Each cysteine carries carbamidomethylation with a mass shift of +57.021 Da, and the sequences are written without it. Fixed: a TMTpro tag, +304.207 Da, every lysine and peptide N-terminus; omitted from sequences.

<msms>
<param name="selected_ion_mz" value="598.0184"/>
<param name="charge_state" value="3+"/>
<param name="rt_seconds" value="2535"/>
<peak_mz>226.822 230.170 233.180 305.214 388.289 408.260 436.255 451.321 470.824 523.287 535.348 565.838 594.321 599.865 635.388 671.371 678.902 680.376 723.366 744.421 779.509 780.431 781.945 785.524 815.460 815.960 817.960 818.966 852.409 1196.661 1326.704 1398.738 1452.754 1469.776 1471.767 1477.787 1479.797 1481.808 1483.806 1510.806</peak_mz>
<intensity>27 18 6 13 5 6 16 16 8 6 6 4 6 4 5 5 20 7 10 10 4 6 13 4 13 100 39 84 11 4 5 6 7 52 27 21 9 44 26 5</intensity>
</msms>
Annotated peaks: 451.32 [y1 +K], 470.82 [y3++ +GK], 535.35 [y4++ +E], 599.87 [y5++ +E], 635.39 [y6++ +A], 678.90 [y7++ +S], 436.26 [b1 +M], 523.29 [b2 +S], 594.32 [b3 +A], 723.37 [b4 +E], 852.41 [b5 +E], 671.37 [b7++ +GK], 408.26 [a1], 305.21 [intact tag]
Top candidate: MSAEEGKK
Match confidence: high
PTMs: only the fixed ones | Mass error: -2.7 ppm | Bonds covered: 6 of 7 | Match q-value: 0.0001 | Order not fixed by the main ion series: G6-K7

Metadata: The digestion used trypsin. MS/MS acquired on Orbitrap Fusion Lumos.